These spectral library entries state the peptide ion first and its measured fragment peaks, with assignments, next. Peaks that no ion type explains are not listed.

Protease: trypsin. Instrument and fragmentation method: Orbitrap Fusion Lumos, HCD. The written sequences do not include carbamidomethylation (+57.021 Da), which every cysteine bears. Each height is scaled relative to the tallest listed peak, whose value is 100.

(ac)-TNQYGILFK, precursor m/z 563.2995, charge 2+
116.070   8 <a1>
120.081   26 <immonium F>
129.102   22 <y1-H2O>
144.065   16 <b1>
147.112   20 <y1>
240.097   19 <b2-H2O>
243.108   33 <NQ internal>
294.181   71 <y2>
368.156   16 <b3-H2O>
369.143   13 <b3-NH3>
386.165   19 <b3>
407.265   51 <y3>
577.370   69 <y5>
606.251   13 <b5>
740.433   100 <y6>
851.464   22 <y7-NH3>
868.485   31 <y7>
965.502   21 <y8-NH3>
982.530   21 <y8>
P(correct): 0.99

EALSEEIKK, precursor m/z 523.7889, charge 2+
129.102   22 <y1-H2O>
130.086   9 <y1-NH3>
147.112   14 <y1>
173.091   18 <a2>
183.076   12 <b2-H2O>
201.086   19 <b2>
275.207   10 <y2>
296.160   5 <b3-H2O>
346.124   10 <SEE internal>
367.207   11 <y6²⁺>
383.192   7 <b4-H2O>
388.291   8 <y3>
423.749   26 <y7²⁺>
459.208   8 <LSEE internal>
459.268   7 <y8²⁺>
514.784   100 <prec-H2O²⁺>
517.333   11 <y4>
641.278   5 <b6-H2O>
646.375   17 <y5>
715.397   5 <y6-H2O>
733.408   67 <y6>
846.491   35 <y7>
917.526   5 <y8>
P(correct): 0.99

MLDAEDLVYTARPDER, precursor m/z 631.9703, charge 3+
175.118   15 <y1>
217.136   70 <a2>
304.161   40 <y2>
610.323   14 <y10²⁺>
667.836   11 <y11²⁺>
732.357   16 <y12²⁺>
767.877   29 <y13²⁺>
825.389   100 <y14²⁺>
881.934   19 <y15²⁺>
990.457   8 <y8-NH3>
P(correct): 0.99

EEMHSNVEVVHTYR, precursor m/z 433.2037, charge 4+
175.118   64 <y1>
288.648   67 <y4²⁺>
338.181   30 <y2>
387.718   26 <y6²⁺>
439.229   30 <y3>
443.233   49 <y7-H2O²⁺>
447.560   30 <y11³⁺>
576.289   100 <y4>
675.355   39 <y5>
710.256   46 <b6-H2O>
P(correct): 0.99

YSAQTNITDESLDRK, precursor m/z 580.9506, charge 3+
147.113   11 <y1>
200.102   15 <AQ internal>
215.138   13 <IT internal>
216.097   17 <TN internal>
223.107   66 <a2>
233.092   24 <b2-H2O>
251.102   45 <b2>
287.136   13 <SAQ internal>
303.214   36 <y2>
304.129   14 <b3-H2O>
329.182   10 <TNI internal>
418.242   15 <y3>
431.716   11 <y7²⁺>
482.237   9 <y8²⁺>
482.743   10 <y8²⁺ iso1>
538.780   13 <y9²⁺>
595.802   11 <y10²⁺>
618.356   36 <y5>
646.328   84 <y11²⁺>
701.349   21 <y12-H2O²⁺>
701.845   43 <y12-NH3²⁺>
737.366   13 <y13-NH3²⁺>
745.875   86 <y13²⁺>
747.398   36 <y6>
780.387   12 <y14-H2O²⁺>
780.882   25 <y14-NH3²⁺>
789.391   80 <y14²⁺>
862.426   59 <y7>
963.473   100 <y8>
1076.554   19 <y9>
1190.597   24 <y10>
1291.644   35 <y11>
P(correct): 0.99